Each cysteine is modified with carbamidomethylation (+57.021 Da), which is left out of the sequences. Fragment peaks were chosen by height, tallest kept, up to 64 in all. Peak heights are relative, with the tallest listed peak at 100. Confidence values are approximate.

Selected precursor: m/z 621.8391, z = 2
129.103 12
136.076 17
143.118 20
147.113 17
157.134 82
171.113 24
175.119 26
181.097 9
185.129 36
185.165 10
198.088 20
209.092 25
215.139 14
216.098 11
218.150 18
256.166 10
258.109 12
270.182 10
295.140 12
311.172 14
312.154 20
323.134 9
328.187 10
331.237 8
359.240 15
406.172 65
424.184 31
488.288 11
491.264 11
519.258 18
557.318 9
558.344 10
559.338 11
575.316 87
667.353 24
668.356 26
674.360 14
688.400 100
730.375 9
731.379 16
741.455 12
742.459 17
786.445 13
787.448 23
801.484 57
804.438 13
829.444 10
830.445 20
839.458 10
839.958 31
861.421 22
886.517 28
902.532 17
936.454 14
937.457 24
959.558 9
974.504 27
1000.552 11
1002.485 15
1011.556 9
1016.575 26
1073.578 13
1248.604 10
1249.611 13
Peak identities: 175.119 (y1+), 359.240 (y3+), 488.288 (y4+), 575.316 (y5+), 688.400 (y6+), 801.484 (y7+), 902.532 (y8+), 959.558 (y9+), 1016.575 (y10+), 557.318 (y11++), 668.356 (b7+), 209.092 (b2-H2O+), 323.134 (b4-H2O+), 424.184 (b5-H2O+), 937.457 (b10-H2O+), 198.088 (int GGT-H2O), 216.098 (int GGT)
Candidates, best first:
1) EPGGTLLSEAIR | very strong, 99%
Modified residues: none
Molecular formula: C53H91N15O19
Theoretical neutral mass: 1241.6616 Da
Intensity explained: 37%
Bond coverage: 10 of 11
Order not shown by the fragments: A10-I11

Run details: The sample originates from Moorella thermoacetica ATCC 39073. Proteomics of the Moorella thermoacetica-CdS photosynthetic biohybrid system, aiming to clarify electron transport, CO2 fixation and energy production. The protease used was trypsin. How were the spectra acquired? On Orbitrap Fusion Lumos, using HCD.